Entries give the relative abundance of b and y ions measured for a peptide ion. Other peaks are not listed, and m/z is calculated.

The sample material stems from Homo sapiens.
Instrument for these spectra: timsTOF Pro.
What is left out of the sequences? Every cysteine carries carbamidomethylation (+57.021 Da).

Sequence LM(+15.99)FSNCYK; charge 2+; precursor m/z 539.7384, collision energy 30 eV
261.1267	22	b_2
310.1761	32	y_2
408.1952	29	b_3
470.2068	17	y_3
584.2497	27	y_4
609.2701	4	b_5
671.2817	37	y_5
818.3502	100	y_6
965.3856	9	y_7

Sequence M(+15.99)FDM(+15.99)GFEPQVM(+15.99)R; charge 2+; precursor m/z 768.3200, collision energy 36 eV
295.1111	70	b_2
322.1544	100	y_2
410.1380	65	b_3
421.2228	27	y_3
549.2814	29	y_4
557.1735	54	b_4
614.1949	73	b_5
646.3341	61	y_5
761.2633	54	b_6
775.3767	58	y_6
890.3059	56	b_7
922.4451	76	y_7
979.4666	31	y_8
1126.5020	21	y_9
1241.5289	45	y_10

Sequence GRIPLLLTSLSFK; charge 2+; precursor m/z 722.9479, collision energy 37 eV
294.1812	74	y_2
327.2139	70	b_3
381.2133	60	y_3
494.2973	45	y_4
537.3508	49	b_5
581.3293	34	y_5
650.4348	100	b_6
682.3770	99	y_6
763.5189	53	b_7
795.4611	43	y_7
864.5665	30	b_8
908.5452	31	y_8
951.5986	39	b_9
1021.6292	35	y_9
1064.6826	36	b_10
1118.6820	24	y_10
1151.7147	52	b_11
1231.7660	42	y_11
1298.7831	9	b_12

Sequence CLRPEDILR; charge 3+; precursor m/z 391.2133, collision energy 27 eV
215.6152	47	b_3^2+
288.2030	61	y_2
401.2871	77	y_3
430.2231	51	b_3
506.3009	100	y_8^2+
516.3140	23	y_4
645.3566	43	y_5
742.4094	42	y_6

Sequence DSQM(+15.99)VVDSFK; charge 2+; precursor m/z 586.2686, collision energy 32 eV
294.1812	28	y_2
331.1248	33	b_3
381.2133	49	y_3
478.1602	37	b_4
496.2402	80	y_4
577.2286	34	b_5
595.3086	50	y_5
676.2971	6	b_6
694.3770	100	y_6
841.4124	66	y_7
969.4710	14	y_8

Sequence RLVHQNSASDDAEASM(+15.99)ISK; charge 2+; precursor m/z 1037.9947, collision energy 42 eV
234.1448	75	y_2
369.2609	72	b_3
506.3198	16	b_4
581.2963	100	y_5
634.3784	46	b_5
652.3334	56	y_6
748.4213	36	b_6
852.4131	71	y_8
967.4401	23	y_9
1108.5494	64	b_10
1223.5763	49	b_11
1423.6560	11	b_13

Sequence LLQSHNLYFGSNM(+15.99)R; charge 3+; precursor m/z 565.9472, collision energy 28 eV
227.1754	15	b_2
322.1544	12	y_2
347.1876	14	b_6^2+
355.2340	14	b_3
403.7296	6	b_7^2+
436.1973	12	y_3
442.2660	7	b_4
445.6949	20	y_7^2+
485.2613	6	b_8^2+
523.2293	23	y_4
579.3250	8	b_5
580.2508	100	y_5
587.3062	5	b_10^2+
627.7878	16	y_10^2+
671.3038	17	y_11^2+
693.3679	16	b_6
727.3192	47	y_6
735.3331	13	y_12^2+
791.8752	26	y_13^2+
806.4519	15	b_7
890.3825	9	y_7
969.5153	6	b_8
1003.4666	19	y_8
1116.5836	8	b_9
1117.5095	5	y_9

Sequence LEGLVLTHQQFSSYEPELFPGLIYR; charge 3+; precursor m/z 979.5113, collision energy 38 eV
243.1339	25	b_2
300.1554	17	b_3
338.1823	9	y_2
359.7159	27	y_6^2+
413.2395	9	b_4
433.2502	34	y_7^2+
451.2664	19	y_3
512.3079	22	b_5
564.3504	13	y_4
602.8399	100	y_10^2+
621.3719	4	y_5
625.3920	16	b_6
633.8457	17	b_11^2+
667.3611	25	y_11^2+
677.3617	28	b_12^2+
718.4246	60	y_6
720.8777	29	b_13^2+
726.4396	13	b_7
748.8928	18	y_12^2+
802.4094	20	b_14^2+
835.9249	17	y_14^2+
863.4985	3	b_8
865.4930	35	y_7
866.9307	57	b_15^2+
909.4590	14	y_15^2+
915.4570	22	b_16^2+
973.4883	40	y_16^2+
978.5771	33	y_8
979.9783	17	b_17^2+
991.5571	8	b_9
1036.5204	23	b_18^2+
1037.5177	14	y_17^2+
1106.0471	17	y_18^2+
1107.6198	17	y_9
1110.0546	8	b_19^2+
1119.6157	21	b_10
1156.5709	8	y_19^2+
1187.0917	12	b_21^2+
1204.6725	18	y_10
1213.1129	3	y_20^2+
1266.6841	17	b_11
1333.7151	14	y_11
1353.7162	3	b_12
1381.7074	3	b_24^2+
1440.7482	11	b_13
1603.8115	19	b_14

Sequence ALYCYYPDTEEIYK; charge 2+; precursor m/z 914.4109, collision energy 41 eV
310.1761	54	y_2
348.1918	44	b_3
423.2602	21	y_3
508.2224	36	b_4
552.3028	60	y_4
671.2858	100	b_5
681.3454	8	y_5
782.3931	16	y_6
834.3491	58	b_6
897.4200	31	y_7
994.4728	50	y_8
1157.5361	51	y_9
1320.5995	63	y_10
1480.6301	21	y_11

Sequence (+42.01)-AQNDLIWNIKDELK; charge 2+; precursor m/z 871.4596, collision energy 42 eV
242.1135	37	b_2
260.1969	56	y_2
356.1565	24	b_3
389.2395	53	y_3
471.1834	91	b_4
504.2664	58	y_4
584.2675	100	b_5
632.3614	44	y_5
697.3515	79	b_6
745.4454	30	y_6
859.4883	22	y_7
883.4308	33	b_7
1045.5676	44	y_8
1110.5579	7	b_9
1158.6517	38	y_9
1271.7358	31	y_10
1386.7627	44	y_11